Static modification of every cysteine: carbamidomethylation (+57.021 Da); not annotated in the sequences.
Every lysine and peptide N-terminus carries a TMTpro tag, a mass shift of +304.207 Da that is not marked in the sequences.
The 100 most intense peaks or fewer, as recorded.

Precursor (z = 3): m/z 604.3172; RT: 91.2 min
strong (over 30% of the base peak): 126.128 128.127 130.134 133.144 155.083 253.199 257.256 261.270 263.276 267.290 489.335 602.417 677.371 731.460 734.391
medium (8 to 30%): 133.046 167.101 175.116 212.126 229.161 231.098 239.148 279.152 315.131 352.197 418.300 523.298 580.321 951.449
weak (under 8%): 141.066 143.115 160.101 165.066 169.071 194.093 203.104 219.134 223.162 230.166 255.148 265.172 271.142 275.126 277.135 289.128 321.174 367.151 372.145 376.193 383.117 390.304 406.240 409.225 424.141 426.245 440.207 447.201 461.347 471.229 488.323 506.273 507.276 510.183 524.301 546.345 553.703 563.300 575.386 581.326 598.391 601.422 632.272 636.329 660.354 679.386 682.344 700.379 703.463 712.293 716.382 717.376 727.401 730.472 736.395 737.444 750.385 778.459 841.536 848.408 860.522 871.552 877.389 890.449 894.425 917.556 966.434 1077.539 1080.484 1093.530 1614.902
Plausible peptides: {"LALEEGCGPGPGPPR": 0.99}
Molecular formula: C72[13C]7H128N20[15N]2O24S; Mass error: -3.9 ppm; Intensity explained: 47%; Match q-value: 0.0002; Residues the ladder does not order: G12-P14
Explained peaks:
  126.128 reporter
  128.127 reporter
  130.134 reporter
  133.144 reporter
  175.116 y1
  255.148 y2-NH3
  352.197 y3-NH3
  390.304 a1
  409.225 y4-NH3
  418.300 b1
  426.245 y4
  461.347 a2
  489.335 b2
  506.273 y5-NH3
  507.276 y5-NH3 M+1
  523.298 y5
  524.301 y5 M+1
  563.300 y6-NH3
  580.321 y6
  581.326 y6 M+1
  602.417 b3
  660.354 y7-NH3
  677.371 y7
  703.463 a4
  717.376 y8-NH3
  731.460 b4
  734.391 y8
  877.389 y9-NH3
  894.425 y9
  951.449 y10
  1077.539 b7
  1080.484 y11

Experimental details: The specimen is from Cricetulus griseus. Experimental condition: run type: fraction series; strain: CHO-K1 GS; material: cells; extract: tryptic peptides, high pH reversed-phase fraction; fraction: fraction 2. Cleavage enzyme: trypsin. MS used: timsTOF Pro.